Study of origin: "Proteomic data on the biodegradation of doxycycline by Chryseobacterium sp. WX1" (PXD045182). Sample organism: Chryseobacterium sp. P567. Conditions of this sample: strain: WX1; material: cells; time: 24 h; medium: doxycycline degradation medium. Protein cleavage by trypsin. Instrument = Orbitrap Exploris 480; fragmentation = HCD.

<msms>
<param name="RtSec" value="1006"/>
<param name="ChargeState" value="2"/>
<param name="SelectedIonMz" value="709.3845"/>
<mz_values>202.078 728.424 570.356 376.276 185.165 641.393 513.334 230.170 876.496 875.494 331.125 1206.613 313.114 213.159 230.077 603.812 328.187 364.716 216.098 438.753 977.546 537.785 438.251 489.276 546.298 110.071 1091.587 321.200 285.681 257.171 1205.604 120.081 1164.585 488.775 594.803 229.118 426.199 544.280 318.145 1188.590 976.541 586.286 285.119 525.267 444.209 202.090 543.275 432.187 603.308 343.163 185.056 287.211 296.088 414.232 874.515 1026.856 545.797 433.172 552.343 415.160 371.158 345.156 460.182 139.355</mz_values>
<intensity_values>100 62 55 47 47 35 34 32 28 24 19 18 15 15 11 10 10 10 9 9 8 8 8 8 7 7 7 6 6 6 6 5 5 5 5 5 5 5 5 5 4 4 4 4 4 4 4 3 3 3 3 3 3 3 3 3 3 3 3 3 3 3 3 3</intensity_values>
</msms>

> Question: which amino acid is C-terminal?
K (lysine).

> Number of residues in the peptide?
Its length is 11 residues.

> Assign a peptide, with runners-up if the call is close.
VIDNTFSAGHK[TMT6plex]
Posterior probability: 0.99

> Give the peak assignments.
{"y5+": 728.424, "y3+": 570.356, "y1+": 376.276, "a2+": 185.165, "y4+": 641.393, "y2+": 513.334, "intact tag": 230.170, "y6+": 875.494, "int(DNT)": 331.125, "int(DNT-H2O)": 313.114, "b2+": 213.159, "int(DN)": 230.077, "b3+": 328.187, "y5++": 364.716, "int(NT)": 216.098, "y6++ isotope": 438.753, "y6++": 438.251, "imm. H": 110.071, "y9+": 1205.604, "imm. F": 120.081, "y7++": 488.775, "int(ID)": 229.118, "y9-NH3+": 1188.590, "y7+": 976.541, "b5-H2O+": 525.267, "int(IDNT)": 444.209, "b5+": 543.275, "y9++": 603.308, "int(IDN)": 343.163, "y8++": 545.797, "y3-H2O+": 552.343}

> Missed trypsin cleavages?
No.

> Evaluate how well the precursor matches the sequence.
-1.4 ppm, based on a calculated m/z of 709.3855.